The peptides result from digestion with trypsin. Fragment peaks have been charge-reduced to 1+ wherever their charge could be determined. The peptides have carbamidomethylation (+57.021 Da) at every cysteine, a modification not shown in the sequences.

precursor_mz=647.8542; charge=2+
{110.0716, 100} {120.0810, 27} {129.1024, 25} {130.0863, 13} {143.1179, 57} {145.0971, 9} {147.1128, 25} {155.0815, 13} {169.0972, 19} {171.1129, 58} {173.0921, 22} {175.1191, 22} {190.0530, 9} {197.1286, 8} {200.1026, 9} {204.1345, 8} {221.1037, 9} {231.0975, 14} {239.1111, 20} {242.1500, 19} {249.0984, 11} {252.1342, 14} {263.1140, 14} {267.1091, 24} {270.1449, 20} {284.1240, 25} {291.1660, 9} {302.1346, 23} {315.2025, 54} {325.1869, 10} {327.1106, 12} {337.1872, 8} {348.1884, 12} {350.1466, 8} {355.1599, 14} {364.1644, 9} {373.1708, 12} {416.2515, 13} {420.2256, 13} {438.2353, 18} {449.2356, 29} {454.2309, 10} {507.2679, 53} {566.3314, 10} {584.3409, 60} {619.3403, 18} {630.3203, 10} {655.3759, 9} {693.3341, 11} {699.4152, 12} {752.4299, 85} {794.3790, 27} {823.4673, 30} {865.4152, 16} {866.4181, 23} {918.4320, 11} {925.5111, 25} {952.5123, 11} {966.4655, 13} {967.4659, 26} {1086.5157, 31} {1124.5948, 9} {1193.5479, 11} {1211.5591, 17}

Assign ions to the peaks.
147.1128 -> y1 +K; 315.2025 -> y3 +PA; 416.2515 -> y4 +T; 584.3409 -> y6 +PA; 655.3759 -> y7 +A; 752.4299 -> y8 +P; 823.4673 -> y9 +A; 952.5123 -> y10 +E; 1124.5948 -> y12 +AT; 171.1129 -> b2 +AV; 242.1500 -> b3 +A; 129.1024 -> y1-H2O; 130.0863 -> y1-NH3; 566.3314 -> y6-H2O; 325.1869 -> b4-H2O; 454.2309 -> b5-H2O; 143.1179 -> a2; 252.1342 -> int PAT-H2O; 270.1449 -> int PAT; 284.1240 -> int ATE-H2O; 302.1346 -> int ATE; 337.1872 -> int APAP; 373.1708 -> int ATEA; 438.2353 -> int PAPAT

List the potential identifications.
AVATEAPAPATPAK
Conf.: very strong

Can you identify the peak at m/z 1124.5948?
It is y12 at m/z 1124.5948: the last 12 residues (ATEAPAPATPAK), charge 1+.

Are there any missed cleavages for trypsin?
Missed cleavages: none.

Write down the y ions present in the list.
y1, y3, y4, y6, y7, y8, y9, y10 and y12.